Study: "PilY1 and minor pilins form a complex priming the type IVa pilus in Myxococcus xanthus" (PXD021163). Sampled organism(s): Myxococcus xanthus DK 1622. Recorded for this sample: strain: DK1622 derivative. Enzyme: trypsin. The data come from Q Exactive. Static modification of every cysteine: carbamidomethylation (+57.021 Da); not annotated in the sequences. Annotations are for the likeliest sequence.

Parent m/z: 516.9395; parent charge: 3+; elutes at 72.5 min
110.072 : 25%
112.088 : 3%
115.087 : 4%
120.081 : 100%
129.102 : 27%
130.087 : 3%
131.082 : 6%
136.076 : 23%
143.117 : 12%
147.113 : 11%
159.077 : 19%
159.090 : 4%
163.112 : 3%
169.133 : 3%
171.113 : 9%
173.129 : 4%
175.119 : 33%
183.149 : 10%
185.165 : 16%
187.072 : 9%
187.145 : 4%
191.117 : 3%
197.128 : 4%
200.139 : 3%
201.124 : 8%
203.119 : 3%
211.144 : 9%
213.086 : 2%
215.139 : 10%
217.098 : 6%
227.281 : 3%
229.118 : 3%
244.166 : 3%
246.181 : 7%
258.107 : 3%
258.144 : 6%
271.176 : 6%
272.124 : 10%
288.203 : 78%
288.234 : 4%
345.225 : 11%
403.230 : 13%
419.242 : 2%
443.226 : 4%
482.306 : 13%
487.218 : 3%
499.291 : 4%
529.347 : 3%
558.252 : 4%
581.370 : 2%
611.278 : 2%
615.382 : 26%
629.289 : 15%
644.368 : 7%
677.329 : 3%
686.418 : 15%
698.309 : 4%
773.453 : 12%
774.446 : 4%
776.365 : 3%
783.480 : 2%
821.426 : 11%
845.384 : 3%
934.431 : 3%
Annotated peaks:
112.088 → imm(R-NH3)
120.081 → imm(F)
143.117 → internal AV-CO
159.077 → a2
171.113 → internal AV
175.119 → y1
187.072 → b2
201.124 → internal LD-CO
229.118 → internal LD
258.107 → internal DAA
258.144 → internal SAV
271.176 → y2-NH3
288.203 → y2
403.230 → y3
487.218 → b5
499.291 → y4-NH3
558.252 → b6
611.278 → b7-H2O
615.382 → y5
629.289 → b7
686.418 → y6
773.453 → y7
776.365 → b8
845.384 → b9-H2O
934.431 → b10
Suggested sequence: DAGKDAAFSAVLDLR
Est. probability: 0.99
Modified residues: none
Matched intensity: 59%
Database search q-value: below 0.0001
Source protein: Lipoprotein (MXAN_5700, Q1D0I5)
Position in protein: 467-481
Precursor neutral mass: 1547.797 Da
Residues the ladder does not order: D1-A2, G3-D5, V11-L12